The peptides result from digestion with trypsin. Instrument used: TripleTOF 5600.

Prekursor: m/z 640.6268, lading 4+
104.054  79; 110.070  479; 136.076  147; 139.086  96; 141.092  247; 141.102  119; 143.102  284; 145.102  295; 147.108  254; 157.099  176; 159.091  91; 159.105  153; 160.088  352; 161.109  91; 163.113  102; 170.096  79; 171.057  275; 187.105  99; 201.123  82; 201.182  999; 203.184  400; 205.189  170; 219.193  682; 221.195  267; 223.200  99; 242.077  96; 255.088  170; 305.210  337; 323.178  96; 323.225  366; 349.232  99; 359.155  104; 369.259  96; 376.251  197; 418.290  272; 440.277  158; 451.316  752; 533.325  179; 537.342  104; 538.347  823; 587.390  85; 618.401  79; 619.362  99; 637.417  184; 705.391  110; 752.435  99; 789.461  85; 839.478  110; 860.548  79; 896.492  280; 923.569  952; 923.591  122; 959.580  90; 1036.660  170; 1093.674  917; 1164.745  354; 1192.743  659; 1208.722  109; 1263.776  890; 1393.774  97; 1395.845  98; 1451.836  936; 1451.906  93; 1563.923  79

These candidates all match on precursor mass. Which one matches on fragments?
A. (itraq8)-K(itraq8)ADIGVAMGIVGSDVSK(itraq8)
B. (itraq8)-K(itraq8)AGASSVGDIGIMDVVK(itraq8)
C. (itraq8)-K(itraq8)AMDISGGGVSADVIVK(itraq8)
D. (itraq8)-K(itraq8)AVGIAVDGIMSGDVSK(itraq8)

A, that is, (itraq8)-K(itraq8)ADIGVAMGIVGSDVSK(itraq8).

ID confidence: 99%
Assigned peaks:
| m/z | ion |
|---|---|
| 923.569 | b3 |
| 1451.836 | b9 |
| 1093.674 | b5 |
| 1263.776 | b7 |
| 538.347 | y2 |
| 451.316 | y1 |
| 1192.743 | b6 |
| 1164.745 | a6 |
| 305.210 | tag ion |
| 896.492 | y6 |
| 637.417 | y3 |
| 1036.660 | b4 |
| 839.478 | y5 |
| 359.155 | VGSD internal |
| 187.105 | VS internal |
| 752.435 | y4 |
| 369.259 | b1^2+ |
| 104.054 | Imm-M |